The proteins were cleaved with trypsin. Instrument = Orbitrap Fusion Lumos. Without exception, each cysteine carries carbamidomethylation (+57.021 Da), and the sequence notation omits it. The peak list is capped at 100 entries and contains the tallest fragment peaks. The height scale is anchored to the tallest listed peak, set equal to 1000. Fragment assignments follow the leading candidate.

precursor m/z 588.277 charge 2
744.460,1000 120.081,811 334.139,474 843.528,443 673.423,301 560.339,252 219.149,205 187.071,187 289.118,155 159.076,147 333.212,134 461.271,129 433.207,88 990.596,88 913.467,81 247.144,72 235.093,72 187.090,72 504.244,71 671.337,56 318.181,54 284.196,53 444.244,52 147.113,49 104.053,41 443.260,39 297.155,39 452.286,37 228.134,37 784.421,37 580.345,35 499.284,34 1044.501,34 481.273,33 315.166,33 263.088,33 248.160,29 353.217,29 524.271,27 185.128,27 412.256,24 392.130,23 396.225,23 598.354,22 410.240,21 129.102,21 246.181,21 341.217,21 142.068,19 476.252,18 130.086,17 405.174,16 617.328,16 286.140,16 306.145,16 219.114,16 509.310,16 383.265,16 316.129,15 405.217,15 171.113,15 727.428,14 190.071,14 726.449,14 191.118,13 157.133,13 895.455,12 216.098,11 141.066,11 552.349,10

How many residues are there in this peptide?
Residue count: 9.

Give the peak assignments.
147.113,y1 +K
248.160,y2 +T
524.271,y4 +FE
671.337,y5 +F
784.421,y6 +I
913.467,y7 +E
1044.501,y8 +M
263.088,b2 +MM
392.130,b3 +E
129.102,y1-H2O
130.086,y1-NH3
895.455,y7-H2O
235.093,a2
104.053,immonium M
120.081,immonium F

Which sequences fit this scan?
MMEIFFETK
Est. probability: 99%

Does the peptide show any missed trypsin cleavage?
No, none.

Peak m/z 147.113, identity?
What appears at m/z 147.113 is y1, namely the last residue (K), charge 1+.